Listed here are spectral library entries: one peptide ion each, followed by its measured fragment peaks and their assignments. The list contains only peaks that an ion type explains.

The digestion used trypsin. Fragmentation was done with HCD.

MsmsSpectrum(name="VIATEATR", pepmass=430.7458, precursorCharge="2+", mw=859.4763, m_z=[86.096, 102.055, 175.118, 185.164, 213.159, 230.113, 276.169, 347.204, 476.246, 577.293, 630.318, 648.329, 761.411], abundance=[28, 5, 14, 63, 20, 11, 8, 8, 6, 21, 9, 100, 9], annotation=["immonium L/I", "immonium E", "y1", "a2", "b2", "y4-NH3^2", "y2", "y3", "y4", "y5", "y6-H2O", "y6", "y7"])
Certainty: 0.99

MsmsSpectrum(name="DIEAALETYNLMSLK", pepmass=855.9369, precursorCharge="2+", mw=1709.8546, m_z=[129.102, 147.112, 201.088, 201.123, 229.118, 272.124, 347.229, 358.161, 429.199, 472.240, 478.270, 500.235, 591.356, 613.321, 705.399, 868.458, 969.506, 1080.544, 1098.549, 1193.623, 1211.633, 1282.673, 1353.709], abundance=[10, 13, 11, 100, 73, 16, 38, 63, 65, 13, 24, 63, 11, 12, 28, 34, 69, 20, 94, 12, 86, 55, 36], annotation=["y1-H2O", "y1", "int EA", "a2", "b2", "int EAA", "y3", "b3", "b4", "a5", "y4", "b5", "y5", "b6", "y6", "y7", "y8", "y9-H2O", "y9", "y10-H2O", "y10", "y11", "y12"])
Certainty: 0.99